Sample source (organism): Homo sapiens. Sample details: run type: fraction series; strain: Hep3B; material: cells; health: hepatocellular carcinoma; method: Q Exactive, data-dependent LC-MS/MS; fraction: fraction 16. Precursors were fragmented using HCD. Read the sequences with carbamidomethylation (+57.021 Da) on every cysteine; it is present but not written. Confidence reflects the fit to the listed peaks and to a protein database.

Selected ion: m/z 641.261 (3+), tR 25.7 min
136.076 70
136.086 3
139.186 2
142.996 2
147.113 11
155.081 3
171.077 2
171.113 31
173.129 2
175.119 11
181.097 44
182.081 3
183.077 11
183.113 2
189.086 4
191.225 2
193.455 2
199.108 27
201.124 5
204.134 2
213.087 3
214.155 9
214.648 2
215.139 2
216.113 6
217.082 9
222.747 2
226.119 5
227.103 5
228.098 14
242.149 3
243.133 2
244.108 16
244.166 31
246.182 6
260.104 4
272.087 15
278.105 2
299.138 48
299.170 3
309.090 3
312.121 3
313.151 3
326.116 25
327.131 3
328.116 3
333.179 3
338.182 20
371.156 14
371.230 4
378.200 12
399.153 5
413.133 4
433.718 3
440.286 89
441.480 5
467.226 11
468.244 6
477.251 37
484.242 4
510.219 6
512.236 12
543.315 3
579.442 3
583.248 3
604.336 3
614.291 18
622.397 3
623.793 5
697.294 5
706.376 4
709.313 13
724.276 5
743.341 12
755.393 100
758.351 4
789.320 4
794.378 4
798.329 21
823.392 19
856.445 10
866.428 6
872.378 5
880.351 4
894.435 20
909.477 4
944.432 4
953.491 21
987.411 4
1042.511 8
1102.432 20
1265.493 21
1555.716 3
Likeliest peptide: YYSDKYDDEEFEYR
How sure: secure, 99%
PTMs: none | Chemical formula: C87H112N18O32 | Organism: Homo sapiens | Neutral mass: 1920.761 Da | Residues the ladder does not order: S3-D4
Peak labels: y1 = 175.119, y2 = 338.182, y3 = 467.226, y4 = 614.291, y5 = 743.341, y6 = 872.378, y7 = 987.411, y8 = 1102.432, y9 = 1265.493, y10++ = 697.294, y12++ = 798.329, b2 = 327.131, y12-H2O++ = 789.320, a2 = 299.138, imm. Y = 136.076